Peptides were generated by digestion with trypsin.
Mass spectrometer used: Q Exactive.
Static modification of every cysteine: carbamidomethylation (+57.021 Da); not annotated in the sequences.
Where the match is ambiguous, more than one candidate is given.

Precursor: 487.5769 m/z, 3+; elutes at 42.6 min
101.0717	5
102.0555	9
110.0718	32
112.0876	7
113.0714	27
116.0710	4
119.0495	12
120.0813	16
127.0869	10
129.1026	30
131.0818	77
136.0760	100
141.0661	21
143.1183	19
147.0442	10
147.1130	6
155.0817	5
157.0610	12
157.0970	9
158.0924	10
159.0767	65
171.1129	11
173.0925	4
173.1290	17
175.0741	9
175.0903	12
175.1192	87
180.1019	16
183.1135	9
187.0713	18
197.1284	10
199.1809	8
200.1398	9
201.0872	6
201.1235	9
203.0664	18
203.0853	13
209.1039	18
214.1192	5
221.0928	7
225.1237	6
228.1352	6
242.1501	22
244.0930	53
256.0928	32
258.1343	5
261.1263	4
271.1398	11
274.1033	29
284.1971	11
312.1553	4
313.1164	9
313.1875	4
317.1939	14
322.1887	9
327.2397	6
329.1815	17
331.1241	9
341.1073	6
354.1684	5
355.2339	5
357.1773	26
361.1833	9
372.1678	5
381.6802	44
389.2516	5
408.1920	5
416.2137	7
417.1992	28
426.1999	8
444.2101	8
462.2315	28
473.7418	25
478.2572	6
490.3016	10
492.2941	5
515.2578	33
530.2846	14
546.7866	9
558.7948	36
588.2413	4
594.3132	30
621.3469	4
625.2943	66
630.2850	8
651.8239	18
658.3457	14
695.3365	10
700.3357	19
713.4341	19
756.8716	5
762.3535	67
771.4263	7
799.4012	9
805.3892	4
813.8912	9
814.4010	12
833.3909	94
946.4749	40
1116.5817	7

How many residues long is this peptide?
Peptide length = 14 residues.

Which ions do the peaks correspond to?
y_1 +R = 175.1192; y_3 +AD = 361.1833; y_4 +T = 462.2315; y_5 +Y = 625.2943; y_6 +H = 762.3535; y_6^2 = 381.6802; y_7 +A = 833.3909; y_7^2 = 417.1992; y_8 +I = 946.4749; y_8^2 = 473.7418; y_9^2 +L = 530.2846; y_10 +G = 1116.5817; y_10^2 = 558.7948; y_11^2 +A = 594.3132; y_12^2 +D = 651.8239; y_13^2 +S = 695.3365; b_2 +AS = 159.0767; b_3 +D = 274.1033; y_1-NH3 = 158.0924; y_7-H2O^2 = 408.1920; b_2-H2O = 141.0661; b_3-H2O = 256.0928; a_2 = 131.0818; internal-GL-CO = 143.1183; internal-TA-H2O = 155.0817; internal-GL = 171.1129; internal-TA = 173.0925; internal-DA = 187.0713; internal-SD = 203.0664; internal-AH = 209.1039; internal-AGL = 242.1501; internal-DAG = 244.0930; internal-GLI = 284.1971; internal-IAH = 322.1887; internal-SDAG = 331.1241; internal-AGLI = 355.2339; internal-DAGL = 357.1773; internal-AHY = 372.1678; immonium H = 110.0718; immonium R-NH3 = 112.0876; immonium Y = 136.0760

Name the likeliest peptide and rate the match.
ASDAGLIAHYTADR, confident

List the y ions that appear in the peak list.
y1, y3, y4, y5, y6, y7, y8, y9, y10, y11, y12 and y13.